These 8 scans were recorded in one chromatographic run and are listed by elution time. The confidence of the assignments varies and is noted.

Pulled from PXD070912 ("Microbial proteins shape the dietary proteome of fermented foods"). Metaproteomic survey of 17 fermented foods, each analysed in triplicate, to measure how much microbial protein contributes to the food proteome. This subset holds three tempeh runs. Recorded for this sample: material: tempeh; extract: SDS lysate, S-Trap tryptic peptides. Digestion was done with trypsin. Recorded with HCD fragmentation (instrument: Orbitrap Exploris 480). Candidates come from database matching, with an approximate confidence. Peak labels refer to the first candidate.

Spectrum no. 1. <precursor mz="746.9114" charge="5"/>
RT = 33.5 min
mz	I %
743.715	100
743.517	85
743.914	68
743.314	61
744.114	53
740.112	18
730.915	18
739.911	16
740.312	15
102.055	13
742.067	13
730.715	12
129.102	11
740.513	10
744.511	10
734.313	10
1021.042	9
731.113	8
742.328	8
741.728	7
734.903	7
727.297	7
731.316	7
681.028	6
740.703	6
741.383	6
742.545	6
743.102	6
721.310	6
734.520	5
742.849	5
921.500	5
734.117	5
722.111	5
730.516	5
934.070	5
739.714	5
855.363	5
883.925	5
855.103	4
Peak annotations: nothing assigned
Potential peptides: no confident match
Measured neutral mass: 3729.521 Da

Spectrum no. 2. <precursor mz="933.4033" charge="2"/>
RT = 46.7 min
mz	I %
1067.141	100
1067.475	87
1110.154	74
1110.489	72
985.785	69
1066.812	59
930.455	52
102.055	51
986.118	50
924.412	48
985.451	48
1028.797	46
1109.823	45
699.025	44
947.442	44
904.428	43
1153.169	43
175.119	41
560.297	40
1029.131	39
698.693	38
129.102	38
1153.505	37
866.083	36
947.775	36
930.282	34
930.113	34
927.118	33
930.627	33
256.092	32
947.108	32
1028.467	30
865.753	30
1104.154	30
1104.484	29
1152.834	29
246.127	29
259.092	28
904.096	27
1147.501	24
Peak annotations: nothing assigned
Potential peptides: unassigned
Measured neutral mass: 1864.792 Da

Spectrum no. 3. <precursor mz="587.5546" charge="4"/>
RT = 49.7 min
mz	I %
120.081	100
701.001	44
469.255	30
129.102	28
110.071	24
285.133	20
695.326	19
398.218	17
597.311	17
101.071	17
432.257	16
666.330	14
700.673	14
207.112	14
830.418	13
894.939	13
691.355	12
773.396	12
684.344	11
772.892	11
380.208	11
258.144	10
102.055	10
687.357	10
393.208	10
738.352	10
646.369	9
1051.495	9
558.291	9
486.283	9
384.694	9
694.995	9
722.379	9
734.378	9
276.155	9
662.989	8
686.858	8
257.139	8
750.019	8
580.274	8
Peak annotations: 276.155 (y2), 738.352 (y12++), 380.208 (b7++), 558.291 (b10++), 691.355 (b18+++), 734.378 (b19+++), 129.102 (y1-H2O), 258.144 (y2-H2O), 101.071 (Imm-Q), 102.055 (Imm-E), 120.081 (Imm-F)
Potential peptides: {"FGNKLAQIENKLSERNNDEK": "65%"}
Measured neutral mass: 2346.189 Da

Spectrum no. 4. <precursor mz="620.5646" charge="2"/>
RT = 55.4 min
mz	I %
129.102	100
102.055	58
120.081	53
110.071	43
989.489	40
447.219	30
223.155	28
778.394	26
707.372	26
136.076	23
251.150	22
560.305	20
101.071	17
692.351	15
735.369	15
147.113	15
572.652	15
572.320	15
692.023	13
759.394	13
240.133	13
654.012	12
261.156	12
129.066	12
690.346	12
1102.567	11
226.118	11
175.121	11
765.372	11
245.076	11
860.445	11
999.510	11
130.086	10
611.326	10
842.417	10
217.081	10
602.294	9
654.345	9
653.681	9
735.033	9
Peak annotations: nothing assigned
Potential peptides: unknown
Measured neutral mass: 1239.115 Da

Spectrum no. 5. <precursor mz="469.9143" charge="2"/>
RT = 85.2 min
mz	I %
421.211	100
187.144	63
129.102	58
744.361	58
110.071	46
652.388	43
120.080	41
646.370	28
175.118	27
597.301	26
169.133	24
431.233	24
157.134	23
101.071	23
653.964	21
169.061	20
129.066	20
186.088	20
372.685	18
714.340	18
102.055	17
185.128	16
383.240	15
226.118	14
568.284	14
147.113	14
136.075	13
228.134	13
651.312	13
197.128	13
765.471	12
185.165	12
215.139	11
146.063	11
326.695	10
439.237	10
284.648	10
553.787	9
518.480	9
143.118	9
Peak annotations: nothing assigned
Potential peptides: unknown
Measured neutral mass: 937.814 Da

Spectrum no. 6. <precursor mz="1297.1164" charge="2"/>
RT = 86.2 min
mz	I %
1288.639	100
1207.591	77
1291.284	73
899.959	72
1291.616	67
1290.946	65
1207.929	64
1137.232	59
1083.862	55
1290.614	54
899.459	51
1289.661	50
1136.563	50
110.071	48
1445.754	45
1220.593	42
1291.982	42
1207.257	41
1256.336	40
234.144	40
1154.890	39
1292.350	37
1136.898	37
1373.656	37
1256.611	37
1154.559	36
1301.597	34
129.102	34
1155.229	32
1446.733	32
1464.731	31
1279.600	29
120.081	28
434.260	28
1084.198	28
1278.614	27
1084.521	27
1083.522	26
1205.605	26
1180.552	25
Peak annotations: nothing assigned
Potential peptides: not identified
Measured neutral mass: 2592.218 Da

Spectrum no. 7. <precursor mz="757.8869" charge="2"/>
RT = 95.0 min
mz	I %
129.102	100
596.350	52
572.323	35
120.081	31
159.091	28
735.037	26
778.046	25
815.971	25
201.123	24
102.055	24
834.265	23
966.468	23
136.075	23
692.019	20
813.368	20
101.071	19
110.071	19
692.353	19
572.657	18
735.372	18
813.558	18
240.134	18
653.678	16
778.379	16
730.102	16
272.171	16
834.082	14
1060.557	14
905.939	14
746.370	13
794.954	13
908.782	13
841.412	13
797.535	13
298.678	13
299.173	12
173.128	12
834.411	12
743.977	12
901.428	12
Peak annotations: nothing assigned
Potential peptides: no peptide assigned
Measured neutral mass: 1513.759 Da

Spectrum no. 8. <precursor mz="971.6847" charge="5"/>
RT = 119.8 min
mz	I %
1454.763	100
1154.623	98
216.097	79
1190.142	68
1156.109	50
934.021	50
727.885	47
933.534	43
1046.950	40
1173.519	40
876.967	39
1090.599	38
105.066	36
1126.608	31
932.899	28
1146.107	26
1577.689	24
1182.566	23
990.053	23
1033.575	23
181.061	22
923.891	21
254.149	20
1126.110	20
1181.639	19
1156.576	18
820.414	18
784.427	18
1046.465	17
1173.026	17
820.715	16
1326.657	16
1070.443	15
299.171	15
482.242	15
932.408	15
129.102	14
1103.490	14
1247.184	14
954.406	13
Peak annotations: nothing assigned
Potential peptides: no peptide assigned
Measured neutral mass: 4853.387 Da